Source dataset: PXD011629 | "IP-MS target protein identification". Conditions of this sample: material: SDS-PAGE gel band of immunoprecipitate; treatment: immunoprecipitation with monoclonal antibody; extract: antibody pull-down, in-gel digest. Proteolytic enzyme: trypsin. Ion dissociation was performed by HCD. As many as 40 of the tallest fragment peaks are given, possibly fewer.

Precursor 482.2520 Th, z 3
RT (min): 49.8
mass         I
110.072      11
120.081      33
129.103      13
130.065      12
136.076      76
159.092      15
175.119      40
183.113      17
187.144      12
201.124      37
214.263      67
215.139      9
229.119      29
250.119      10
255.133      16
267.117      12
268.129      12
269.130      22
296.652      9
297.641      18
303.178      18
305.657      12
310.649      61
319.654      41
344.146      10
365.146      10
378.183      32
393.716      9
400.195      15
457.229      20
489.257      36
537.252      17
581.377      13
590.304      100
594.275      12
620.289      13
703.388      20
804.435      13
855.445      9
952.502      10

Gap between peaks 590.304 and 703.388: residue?
For a gap of 113.084, the match is leucine or isoleucine (L/I), with residue mass 113.084.

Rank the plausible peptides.
LDIDPSTITWQR
Match probability: 0.99

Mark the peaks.
imm W (159.09); y1 (175.12); a2 (201.12); b2 (229.12); y2 (303.18); int DID (344.15); y6-H2O++ (393.72); b4 (457.23); y3 (489.26); y4 (590.30); y5 (703.39); y6 (804.44); b8 (855.45)

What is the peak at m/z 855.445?
m/z: 855.445 | Ion: b8 | Description: the first 8 residues (LDIDPSTI), charge 1+

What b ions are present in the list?
b2, b4 and b8.

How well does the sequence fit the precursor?
The computed m/z is 482.2525; the error is therefore -1.1 ppm.